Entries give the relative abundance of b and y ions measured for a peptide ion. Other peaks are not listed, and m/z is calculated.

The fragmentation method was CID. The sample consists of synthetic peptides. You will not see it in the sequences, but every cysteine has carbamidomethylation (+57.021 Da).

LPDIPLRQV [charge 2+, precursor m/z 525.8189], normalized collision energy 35
612.383 (Intensität 100) y5
469.277 (Intensität 61) y8^2+
439.255 (Intensität 31) b4
326.171 (Intensität 30) b3
840.494 (Intensität 16) y7
467.279 (Intensität 13) b8^2+
725.467 (Intensität 9) y6
306.695 (Intensität 6) y5^2+
402.246 (Intensität 4) y3
211.144 (Intensität 3) b2
937.547 (Intensität 3) y8
515.330 (Intensität 2) y4
805.493 (Intensität 2) b7

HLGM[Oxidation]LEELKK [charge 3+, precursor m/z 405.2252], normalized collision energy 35
517.334 (Intensität 100) y4
455.207 (Intensität 92) b4
568.291 (Intensität 62) b5
482.263 (Intensität 50) y8^2+
388.292 (Intensität 35) y3
538.805 (Intensität 35) y9^2+
646.377 (Intensität 31) y5
251.150 (Intensität 27) b2
228.107 (Intensität 19) b4^2+
147.113 (Intensität 15) y1
349.171 (Intensität 15) b6^2+
697.334 (Intensität 15) b6
939.460 (Intensität 15) b8
259.171 (Intensität 12) y4^2+
308.172 (Intensität 12) b3
380.234 (Intensität 12) y6^2+
826.376 (Intensität 12) b7
275.208 (Intensität 8) y2
284.649 (Intensität 8) b5^2+
323.692 (Intensität 8) y5^2+
194.650 (Intensität 4) y3^2+
534.281 (Intensität 4) b9^2+
759.461 (Intensität 4) y6

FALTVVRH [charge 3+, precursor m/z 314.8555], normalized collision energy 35
362.727 (Intensität 100) y6^2+
398.245 (Intensität 38) y7^2+
219.113 (Intensität 23) b2
306.185 (Intensität 9) y5^2+
411.246 (Intensität 8) y3
156.077 (Intensität 7) y1
510.315 (Intensität 5) y4
433.245 (Intensität 4) b4
255.661 (Intensität 3) y4^2+
394.245 (Intensität 3) b7^2+
156.593 (Intensität 2) y2^2+
206.127 (Intensität 2) y3^2+
611.362 (Intensität 2) y5

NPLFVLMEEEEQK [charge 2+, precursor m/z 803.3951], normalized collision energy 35
746.374 (Intensität 100) y12^2+
922.382 (Intensität 47) y7
1035.466 (Intensität 44) y8
684.408 (Intensität 39) b6
571.324 (Intensität 37) b5
1134.535 (Intensität 37) y9
791.342 (Intensität 31) y6
472.255 (Intensität 23) b4
533.257 (Intensität 22) y4
662.299 (Intensität 22) y5
1073.534 (Intensität 20) b9
944.491 (Intensität 17) b8
1202.576 (Intensität 17) b10
1281.603 (Intensität 17) y10
1459.677 (Intensität 15) b12
815.448 (Intensität 13) b7
404.214 (Intensität 11) y3
325.187 (Intensität 9) b3
1331.619 (Intensität 6) b11
518.237 (Intensität 4) y8^2+
641.305 (Intensität 4) y10^2+
567.771 (Intensität 3) y9^2+
697.847 (Intensität 3) y11^2+
275.171 (Intensität 2) y2
461.695 (Intensität 2) y7^2+

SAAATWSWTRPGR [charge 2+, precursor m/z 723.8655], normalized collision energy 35
1118.538 (Intensität 100) b10
329.193 (Intensität 77) y3
644.831 (Intensität 45) y11^2+
609.312 (Intensität 35) y10^2+
859.453 (Intensität 30) y7
523.270 (Intensität 26) y8^2+
573.794 (Intensität 26) y9^2+
586.342 (Intensität 22) y5
1045.533 (Intensität 22) y8
1272.612 (Intensität 22) b12
772.421 (Intensität 18) y6
430.230 (Intensität 16) y7^2+
680.349 (Intensität 13) y12^2+
230.114 (Intensität 12) b3
1146.580 (Intensität 11) y9
402.198 (Intensität 10) b5
485.294 (Intensität 10) y4
675.310 (Intensität 9) b7
301.151 (Intensität 6) b4
588.278 (Intensität 6) b6
608.299 (Intensität 5) b11^2+
636.810 (Intensität 5) b12^2+
1217.617 (Intensität 5) y10
386.714 (Intensität 4) y6^2+
861.389 (Intensität 2) b8
962.437 (Intensität 1) b9

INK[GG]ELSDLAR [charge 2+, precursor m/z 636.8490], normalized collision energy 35
523.285 (Intensität 100) y8^2+
580.307 (Intensität 96) y9^2+
803.426 (Intensität 67) y7
561.299 (Intensität 66) y5
674.383 (Intensität 54) y6
470.272 (Intensität 32) b3
359.240 (Intensität 23) y3
599.315 (Intensität 20) b4
474.267 (Intensität 19) y4
1045.564 (Intensität 19) y8
712.399 (Intensität 18) b5
1098.579 (Intensität 17) b9
914.458 (Intensität 11) b7
246.156 (Intensität 10) y2
1027.542 (Intensität 10) b8
799.431 (Intensität 9) b6
356.703 (Intensität 5) b5^2+
514.275 (Intensität 5) b8^2+
228.134 (Intensität 3) b2
337.695 (Intensität 2) y6^2+
457.733 (Intensität 2) b7^2+
549.793 (Intensität 2) b9^2+
1159.607 (Intensität 2) y9
400.219 (Intensität 1) b6^2+

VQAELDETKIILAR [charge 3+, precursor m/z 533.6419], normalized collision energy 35
686.396 (Intensität 100) y12^2+
650.877 (Intensität 9) y11^2+
228.134 (Intensität 7) b2
750.425 (Intensität 6) y13^2+
407.779 (Intensität 3) y7^2+
472.324 (Intensität 3) y4
586.356 (Intensität 3) y10^2+
299.171 (Intensität 2) b3
585.408 (Intensität 2) y5
359.240 (Intensität 1) y3

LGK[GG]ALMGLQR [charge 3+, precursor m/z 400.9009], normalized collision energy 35
473.283 (Intensität 100) y4
303.178 (Intensität 70) y2
364.710 (Intensität 39) b6^2+
544.306 (Intensität 29) y9^2+
597.372 (Intensität 28) b5
604.324 (Intensität 23) y5
299.190 (Intensität 19) b5^2+
237.145 (Intensität 15) y4^2+
416.262 (Intensität 15) y3
515.795 (Intensität 15) y8^2+
484.288 (Intensität 9) b4
728.412 (Intensität 9) b6
449.763 (Intensität 7) b8^2+
171.113 (Intensität 6) b2
393.221 (Intensität 5) b7^2+
175.119 (Intensität 4) y1
208.634 (Intensität 4) y3^2+
359.207 (Intensität 4) y6^2+
413.251 (Intensität 4) b3
785.434 (Intensität 3) b7
242.648 (Intensität 2) b4^2+
513.792 (Intensität 2) b9^2+

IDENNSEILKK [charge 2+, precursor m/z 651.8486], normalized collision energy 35
595.307 (Intensität 100) y10^2+
831.493 (Intensität 58) y7
537.793 (Intensität 48) y9^2+
945.536 (Intensität 46) y8
1156.584 (Intensität 40) b10
1074.579 (Intensität 26) y9
586.247 (Intensität 25) b5
472.204 (Intensität 18) b4
229.118 (Intensität 16) b2
358.161 (Intensität 10) b3
1189.606 (Intensität 10) y10
359.229 (Intensität 6) y6^2+
578.796 (Intensität 6) b10^2+
802.321 (Intensität 5) b7
473.272 (Intensität 4) y8^2+
630.419 (Intensität 4) y5
915.405 (Intensität 3) b8
501.376 (Intensität 2) y4
275.208 (Intensität 1) y2
388.292 (Intensität 1) y3
416.250 (Intensität 1) y7^2+

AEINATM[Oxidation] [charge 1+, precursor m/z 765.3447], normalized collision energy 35
565.265 (Intensität 100) y5
499.251 (Intensität 97) b5
600.299 (Intensität 96) b6
452.181 (Intensität 66) y4
267.101 (Intensität 21) y2
338.138 (Intensität 21) y3
428.214 (Intensität 10) b4
314.171 (Intensität 9) b3
694.308 (Intensität 2) y6

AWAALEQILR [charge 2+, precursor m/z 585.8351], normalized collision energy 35
913.547 (Intensität 100) y8
658.388 (Intensität 79) y5
771.472 (Intensität 62) y6
842.509 (Intensität 62) y7
996.551 (Intensität 52) b9
883.467 (Intensität 43) b8
513.282 (Intensität 42) b5
258.124 (Intensität 37) b2
329.161 (Intensität 31) b3
529.346 (Intensität 31) y4
288.203 (Intensität 30) y2
400.198 (Intensität 23) b4
642.325 (Intensität 22) b6
401.287 (Intensität 20) y3
770.383 (Intensität 16) b7
175.119 (Intensität 9) y1
457.277 (Intensität 7) y8^2+
550.317 (Intensität 7) y9^2+
421.758 (Intensität 3) y7^2+
386.240 (Intensität 1) y6^2+

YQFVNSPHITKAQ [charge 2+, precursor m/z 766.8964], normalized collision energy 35
1241.664 (Intensität 100) y11
1094.595 (Intensität 71) y10
693.862 (Intensität 58) b12^2+
1386.716 (Intensität 52) b12
439.198 (Intensität 44) b3
292.129 (Intensität 42) b2
621.336 (Intensität 33) y11^2+
685.365 (Intensität 31) y12^2+
995.527 (Intensität 12) y9
652.309 (Intensität 10) b5
739.341 (Intensität 10) b6
881.484 (Intensität 10) y8
1086.537 (Intensität 10) b9
447.256 (Intensität 8) y4
697.399 (Intensität 8) y6
794.452 (Intensität 8) y7
973.453 (Intensität 6) b8
346.208 (Intensität 4) y3
547.801 (Intensität 4) y10^2+
560.340 (Intensität 4) y5
658.343 (Intensität 4) b11^2+
1187.584 (Intensität 4) b10
1315.679 (Intensität 4) b11
1369.722 (Intensität 4) y12
538.266 (Intensität 2) b4

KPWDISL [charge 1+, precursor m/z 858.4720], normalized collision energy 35
640.345 (Intensität 100) b5
727.377 (Intensität 48) b6
527.261 (Intensität 30) b4
730.377 (Intensität 28) y6
633.324 (Intensität 19) y5
412.234 (Intensität 8) b3
332.218 (Intensität 2) y3
447.245 (Intensität 1) y4